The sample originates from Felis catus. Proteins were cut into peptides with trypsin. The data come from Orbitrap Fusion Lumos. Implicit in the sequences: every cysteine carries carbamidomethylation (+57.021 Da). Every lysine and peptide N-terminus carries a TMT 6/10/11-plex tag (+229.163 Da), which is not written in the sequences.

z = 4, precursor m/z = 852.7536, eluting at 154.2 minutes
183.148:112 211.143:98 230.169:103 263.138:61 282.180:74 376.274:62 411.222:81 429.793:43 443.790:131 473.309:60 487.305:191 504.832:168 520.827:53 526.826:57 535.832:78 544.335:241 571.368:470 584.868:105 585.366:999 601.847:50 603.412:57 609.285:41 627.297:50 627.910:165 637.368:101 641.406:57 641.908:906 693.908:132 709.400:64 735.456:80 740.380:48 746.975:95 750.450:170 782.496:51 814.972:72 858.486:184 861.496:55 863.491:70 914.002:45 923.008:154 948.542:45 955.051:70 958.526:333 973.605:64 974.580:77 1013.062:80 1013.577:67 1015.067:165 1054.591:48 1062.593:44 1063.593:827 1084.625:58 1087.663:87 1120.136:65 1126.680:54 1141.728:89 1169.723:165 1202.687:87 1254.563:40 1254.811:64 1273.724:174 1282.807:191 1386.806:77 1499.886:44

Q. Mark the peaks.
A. 376.274 = y1 | 603.412 = y3 | 861.496 = y5 | 974.580 = y6 | 1087.663 = y7 | 544.335 = y7²⁺ | 1202.687 = y8 | 601.847 = y8²⁺ | 1273.724 = y9 | 637.368 = y9²⁺ | 1386.806 = y10 | 693.908 = y10²⁺ | 1499.886 = y11 | 750.450 = y11²⁺ | 814.972 = y12²⁺ | 858.486 = y13²⁺ | 923.008 = y14²⁺ | 958.526 = y15²⁺ | 1015.067 = y16²⁺ | 1063.593 = y17²⁺ | 709.400 = y17³⁺ | 1120.136 = y18²⁺ | 443.790 = b4²⁺ | 973.605 = b5 | 487.305 = b5²⁺ | 535.832 = b6²⁺ | 1169.723 = b7 | 585.366 = b7²⁺ | 1282.807 = b8 | 641.908 = b8²⁺ | 746.975 = b10²⁺ | 782.496 = b11²⁺ | 955.051 = b14²⁺ | 914.002 = y14-H2O²⁺ | 1054.591 = y17-H2O²⁺ | 526.826 = b6-H2O²⁺ | 1141.728 = a7 | 1254.811 = a8 | 183.148 = IP-CO internal | 211.143 = IP internal | 282.180 = PLA internal | 411.222 = PLAE internal | 627.297 = PLAESE internal | 230.169 = cleaved tag

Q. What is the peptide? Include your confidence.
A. GLKESPVIPLAESELLADILEEARK
Confidence: 99%
Other possibilities: -

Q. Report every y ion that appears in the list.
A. y1, y3, y5, y6, y7, y8, y9, y10, y11, y12, y13, y14, y15, y16, y17 and y18.

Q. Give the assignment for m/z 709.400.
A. m/z 709.400 is assigned as y17³⁺, that is, the last 17 residues (PLAESELLADILEEARK), charge 3+.

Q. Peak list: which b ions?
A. b4, b5, b6, b7, b8, b10, b11 and b14.

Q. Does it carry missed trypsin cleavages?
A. The peptide has 2, after K3 and R24.